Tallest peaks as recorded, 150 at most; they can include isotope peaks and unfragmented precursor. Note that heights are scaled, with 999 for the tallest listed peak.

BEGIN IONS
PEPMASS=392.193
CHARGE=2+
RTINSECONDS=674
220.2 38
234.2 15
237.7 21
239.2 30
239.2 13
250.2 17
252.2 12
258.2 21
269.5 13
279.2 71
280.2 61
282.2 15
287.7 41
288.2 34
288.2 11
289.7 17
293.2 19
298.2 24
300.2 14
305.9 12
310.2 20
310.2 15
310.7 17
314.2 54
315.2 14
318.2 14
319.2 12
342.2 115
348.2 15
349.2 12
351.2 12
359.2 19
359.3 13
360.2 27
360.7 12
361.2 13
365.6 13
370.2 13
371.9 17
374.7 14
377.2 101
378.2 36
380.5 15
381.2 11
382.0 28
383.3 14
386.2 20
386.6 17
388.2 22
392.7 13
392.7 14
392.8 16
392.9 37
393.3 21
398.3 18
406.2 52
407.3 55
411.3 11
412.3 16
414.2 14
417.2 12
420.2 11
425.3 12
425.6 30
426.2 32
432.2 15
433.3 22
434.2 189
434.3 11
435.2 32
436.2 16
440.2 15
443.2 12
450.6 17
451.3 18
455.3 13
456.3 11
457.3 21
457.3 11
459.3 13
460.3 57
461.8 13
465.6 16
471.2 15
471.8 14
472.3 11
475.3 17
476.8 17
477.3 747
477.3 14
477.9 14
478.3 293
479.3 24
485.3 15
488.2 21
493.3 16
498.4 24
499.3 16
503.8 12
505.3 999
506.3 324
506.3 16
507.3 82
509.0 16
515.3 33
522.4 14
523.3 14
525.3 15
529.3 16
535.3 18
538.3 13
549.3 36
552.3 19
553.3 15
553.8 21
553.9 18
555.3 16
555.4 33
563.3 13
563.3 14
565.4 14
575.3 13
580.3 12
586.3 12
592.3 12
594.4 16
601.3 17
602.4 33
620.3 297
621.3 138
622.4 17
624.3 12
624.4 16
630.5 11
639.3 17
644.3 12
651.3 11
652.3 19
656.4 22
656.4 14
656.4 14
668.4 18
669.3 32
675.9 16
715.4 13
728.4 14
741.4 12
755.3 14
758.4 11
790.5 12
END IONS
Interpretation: YGRGAPY
Estimated confidence: 99%
Next best: n/a
Modifications: none
Formula: C36H50N10O10
Calculated monoisotopic mass: 782.3711 Da
Intensity explained: 51%
Bonds covered: 4 of 6
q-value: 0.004
Species: Homo sapiens
Observed mass: 782.371 Da
Order not shown by the fragments: G2-R3, P6-Y7
Fragment ions:
* 279.2 = y(2) +PY
* 407.3 = y(4) +GA
* 620.3 = y(6) +GR
* 377.2 = b(3) +YGR
* 434.2 = b(4) +G
* 505.3 = b(5) +A
* 360.2 = b(3)-NH3
* 488.2 = b(5)-NH3
* 406.2 = a(4)
* 477.3 = a(5)
* 378.2 = b(3) iso1
* 506.3 = b(5) iso1
* 621.3 = y(6) iso1

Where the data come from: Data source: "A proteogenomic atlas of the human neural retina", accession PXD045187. The sample was prepared from Homo sapiens. Experimental condition: material: neural retina; clinical group: healthy (no visual impairment). The proteins underwent chymotrypsin digestion. MS used: timsTOF Pro 2. Fragments were measured at unit resolution, so match them within 0.5 m/z.